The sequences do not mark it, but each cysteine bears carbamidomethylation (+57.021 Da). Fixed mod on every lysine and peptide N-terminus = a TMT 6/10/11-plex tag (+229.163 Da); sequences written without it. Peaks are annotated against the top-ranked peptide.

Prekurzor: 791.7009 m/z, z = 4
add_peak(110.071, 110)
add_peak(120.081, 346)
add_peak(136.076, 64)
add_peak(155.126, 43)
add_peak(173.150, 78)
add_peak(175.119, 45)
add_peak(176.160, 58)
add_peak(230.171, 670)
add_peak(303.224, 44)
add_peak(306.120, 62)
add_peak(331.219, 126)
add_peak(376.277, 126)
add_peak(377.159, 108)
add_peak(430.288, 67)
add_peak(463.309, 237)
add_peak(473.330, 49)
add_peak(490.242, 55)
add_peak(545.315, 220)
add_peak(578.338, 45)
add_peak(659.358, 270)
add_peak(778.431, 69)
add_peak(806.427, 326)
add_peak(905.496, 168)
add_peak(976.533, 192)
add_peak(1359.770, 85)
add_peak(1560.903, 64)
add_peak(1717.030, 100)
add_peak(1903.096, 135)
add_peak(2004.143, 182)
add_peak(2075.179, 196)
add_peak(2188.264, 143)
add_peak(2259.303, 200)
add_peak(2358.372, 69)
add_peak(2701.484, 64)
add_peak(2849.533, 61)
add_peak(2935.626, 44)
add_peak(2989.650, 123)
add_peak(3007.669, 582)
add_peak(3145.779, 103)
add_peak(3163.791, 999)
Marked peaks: Imm-F (120.081) | Imm-Y (136.076) | whole tag (230.171) | a1 (303.224) | b1 (331.219) | y1 (376.277) | b2 (430.288) | y2 (463.309) | b3 (545.315) | y3 (578.338) | b4 (659.358) | a5 (778.431) | b5 (806.427) | b6 (905.496) | b7 (976.533) | y8 (1359.770) | y9 (1717.030) | y11 (1903.096) | y12 (2004.143) | y13 (2075.179) | y14 (2188.264) | y15 (2259.303) | y16 (2358.372) | b19 (2701.484) | precursor (3163.791)
Putative IDs:
1) TVDNFVALATGEKGFGYKN(+0.98)SK | very strong
PTMs: deamidation on N19 | Error: +0.3 ppm | Explained intensity: 76% | Cleavages seen: 15 of 20 | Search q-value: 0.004 | Source protein: Peptidyl-prolyl cis-trans isomerase B (PPIB, P23284) | Neutral mass: 3162.774 Da | Order not shown by the fragments: G11-E12, G14-K18

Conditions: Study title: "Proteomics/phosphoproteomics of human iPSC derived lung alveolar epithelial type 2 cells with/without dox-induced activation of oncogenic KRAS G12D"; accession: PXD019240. Species sampled: Homo sapiens. Conditions of this sample: strain: iPSC line with NKX2-1 GFP and SFTPC tdTomato reporters; material: iPSC-derived alveolar epithelial type 2 cells; genotype: doxycycline-inducible KRAS G12D in AAVS1; extract: whole proteome; tmt mix: doxycycline vs vehicle. Digestion enzyme: trypsin. Data acquired on Q Exactive HF-X. Processing: isotope clusters collapsed and converted to charge 1; other peaks left as measured.